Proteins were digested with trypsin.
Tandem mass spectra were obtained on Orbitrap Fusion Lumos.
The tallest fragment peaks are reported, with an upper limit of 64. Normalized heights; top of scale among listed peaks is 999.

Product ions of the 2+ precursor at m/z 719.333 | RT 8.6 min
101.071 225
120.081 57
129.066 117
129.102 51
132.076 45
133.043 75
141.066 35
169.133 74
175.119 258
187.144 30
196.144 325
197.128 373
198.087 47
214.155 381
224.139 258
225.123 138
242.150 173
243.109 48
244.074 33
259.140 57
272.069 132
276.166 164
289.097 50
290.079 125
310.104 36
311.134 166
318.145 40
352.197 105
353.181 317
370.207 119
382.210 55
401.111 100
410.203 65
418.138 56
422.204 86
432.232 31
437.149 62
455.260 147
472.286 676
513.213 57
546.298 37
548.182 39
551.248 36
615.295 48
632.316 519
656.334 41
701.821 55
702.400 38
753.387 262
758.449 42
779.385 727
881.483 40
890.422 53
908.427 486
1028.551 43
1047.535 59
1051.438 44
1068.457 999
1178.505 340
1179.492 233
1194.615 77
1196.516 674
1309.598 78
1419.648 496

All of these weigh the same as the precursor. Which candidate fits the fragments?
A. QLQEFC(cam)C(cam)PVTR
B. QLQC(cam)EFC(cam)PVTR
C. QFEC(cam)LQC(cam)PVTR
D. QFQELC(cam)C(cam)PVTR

B fits best. Series b and y, matched ions: 9 for A, 11 for B, 5 for C and 5 for D.

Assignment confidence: 99%
Fragment ions: a(1) at 101.071 | imm F at 120.081 | imm C(cam) at 133.043 | internal PV-CO at 169.133 | y(1) at 175.119 | internal PV at 197.128 | a(2) at 214.155 | b(2)-H2O at 224.139 | b(2)-NH3 at 225.123 | b(2) at 242.150 | y(2)-NH3 at 259.140 | internal C(cam)E-H2O at 272.069 | y(2) at 276.166 | internal QC(cam) at 289.097 | internal C(cam)E at 290.079 | b(3)-H2O at 352.197 | b(3)-NH3 at 353.181 | b(3) at 370.207 | internal QC(cam)E at 418.138 | internal C(cam)EF at 437.149 | y(4)-NH3 at 455.260 | y(4) at 472.286 | b(4)-NH3 at 513.213 | y(5)-NH3 at 615.295 | y(5) at 632.316 | y(6) at 779.385 | y(7)-H2O at 890.422 | y(7) at 908.427 | y(8)-NH3 at 1051.438 | y(8) at 1068.457 | y(9)-H2O at 1178.505 | y(9)-NH3 at 1179.492 | y(9) at 1196.516 | y(10) at 1309.598